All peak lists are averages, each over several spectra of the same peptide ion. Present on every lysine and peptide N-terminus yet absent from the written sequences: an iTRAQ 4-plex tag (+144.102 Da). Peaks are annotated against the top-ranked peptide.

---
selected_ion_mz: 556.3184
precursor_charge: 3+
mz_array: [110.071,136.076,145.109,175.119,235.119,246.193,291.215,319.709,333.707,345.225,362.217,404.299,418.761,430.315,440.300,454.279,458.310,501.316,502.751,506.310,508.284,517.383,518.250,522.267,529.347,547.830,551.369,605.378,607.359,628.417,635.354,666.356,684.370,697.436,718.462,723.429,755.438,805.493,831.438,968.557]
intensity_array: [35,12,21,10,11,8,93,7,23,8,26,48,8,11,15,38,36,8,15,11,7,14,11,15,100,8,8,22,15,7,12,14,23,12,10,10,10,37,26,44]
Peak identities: 110.071: immonium H, 136.076: immonium Y, 145.109: cleaved tag, 291.215: y1, 333.707: b5++, 345.225: b2, 362.217: b6++, 418.761: b7++, 430.315: a3, 440.300: b3-H2O, 454.279: y2, 458.310: b3, 529.347: b4, 666.356: y4-H2O, 684.370: y4, 723.429: b6, 831.438: y5
Matches: {"ISLAHGLFETYK": 0.99}
Mods: only the fixed ones | Chemical formula: C73[13C]6H123N17[15N]2O20 | Theoretical neutral mass: 1665.9334 Da | Backbone bonds with an ion: 9 of 11

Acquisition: Sampled organism(s): Plasmodium falciparum. Fragmentation mode: HCD.